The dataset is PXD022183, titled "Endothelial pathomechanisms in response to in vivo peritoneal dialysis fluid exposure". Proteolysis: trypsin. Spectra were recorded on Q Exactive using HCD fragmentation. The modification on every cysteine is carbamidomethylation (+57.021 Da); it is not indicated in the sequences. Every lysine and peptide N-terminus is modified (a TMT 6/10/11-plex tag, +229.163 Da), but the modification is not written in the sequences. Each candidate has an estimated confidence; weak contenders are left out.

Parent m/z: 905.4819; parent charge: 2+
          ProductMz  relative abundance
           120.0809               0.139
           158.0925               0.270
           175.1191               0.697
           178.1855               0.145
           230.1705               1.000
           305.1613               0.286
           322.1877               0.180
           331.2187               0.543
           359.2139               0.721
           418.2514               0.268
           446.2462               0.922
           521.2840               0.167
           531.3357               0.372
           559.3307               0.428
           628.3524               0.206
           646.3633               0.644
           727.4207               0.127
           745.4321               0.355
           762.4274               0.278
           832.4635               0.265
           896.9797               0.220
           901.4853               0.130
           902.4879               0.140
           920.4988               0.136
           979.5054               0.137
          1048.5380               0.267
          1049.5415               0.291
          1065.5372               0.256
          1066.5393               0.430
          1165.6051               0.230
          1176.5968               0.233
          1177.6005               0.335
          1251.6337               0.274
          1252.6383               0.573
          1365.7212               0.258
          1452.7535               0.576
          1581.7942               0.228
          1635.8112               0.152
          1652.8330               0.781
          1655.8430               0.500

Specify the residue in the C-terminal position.
That is arginine (R).

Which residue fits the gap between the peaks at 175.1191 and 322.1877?
Spacing 147.0686 -> phenylalanine (F), residue mass 147.0684.

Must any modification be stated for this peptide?
No, none to report.

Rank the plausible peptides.
ESISVSSEQLAQFR, secure

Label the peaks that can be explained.
120.0809 (Imm-F), 158.0925 (y1-NH3), 175.1191 (y1), 230.1705 (whole tag), 305.1613 (y2-NH3), 322.1877 (y2), 331.2187 (a1), 359.2139 (b1), 418.2514 (a2), 446.2462 (b2), 521.2840 (y4), 531.3357 (a3), 559.3307 (b3), 628.3524 (b4-H2O), 646.3633 (b4), 727.4207 (b5-H2O), 745.4321 (b5), 762.4274 (y6), 832.4635 (b6), 901.4853 (b7-H2O), 902.4879 (b7-H2O M+1), 1048.5380 (b8), 1049.5415 (b8 M+1), 1065.5372 (y9), 1176.5968 (b9), 1177.6005 (b9 M+1), 1251.6337 (y11)

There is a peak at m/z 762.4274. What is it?
Peak at m/z 762.4274, assigned y6: the last 6 residues (QLAQFR), charge 1+.

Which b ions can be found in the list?
b1, b2, b3, b4, b5, b6, b8 and b9.

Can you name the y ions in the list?
y1, y2, y4, y6, y9 and y11.

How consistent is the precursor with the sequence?
Expected m/z 905.4808; deviation +1.2 ppm.